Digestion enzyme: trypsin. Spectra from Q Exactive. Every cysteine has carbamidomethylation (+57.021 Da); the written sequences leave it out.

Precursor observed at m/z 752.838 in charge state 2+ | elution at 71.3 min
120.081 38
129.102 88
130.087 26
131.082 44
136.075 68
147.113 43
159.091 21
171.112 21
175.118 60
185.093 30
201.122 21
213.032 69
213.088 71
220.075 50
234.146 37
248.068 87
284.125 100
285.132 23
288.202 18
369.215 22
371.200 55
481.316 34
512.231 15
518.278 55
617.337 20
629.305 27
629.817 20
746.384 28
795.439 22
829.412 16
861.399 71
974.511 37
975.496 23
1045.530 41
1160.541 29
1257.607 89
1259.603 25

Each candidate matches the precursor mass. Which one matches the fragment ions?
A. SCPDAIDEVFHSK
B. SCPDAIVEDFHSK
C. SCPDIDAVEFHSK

SCPDAIDEVFHSK, option A.

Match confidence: very high
Assigned peaks: int(PDA) (284.125), y11 (1257.607), y1-H2O (129.102), b2 (248.068), y7 (861.399), int(PD) (213.088), y3 (371.200), y4 (518.278), a2 (220.075), y1 (147.113), y9 (1045.530), imm(F) (120.081), y8 (974.511), y2 (234.146), int(PD-CO) (185.093), y10 (1160.541), y6 (746.384), y11++ (629.305), y1-NH3 (130.087), int(FH) (285.132), y5 (617.337), int(PDAID) (512.231)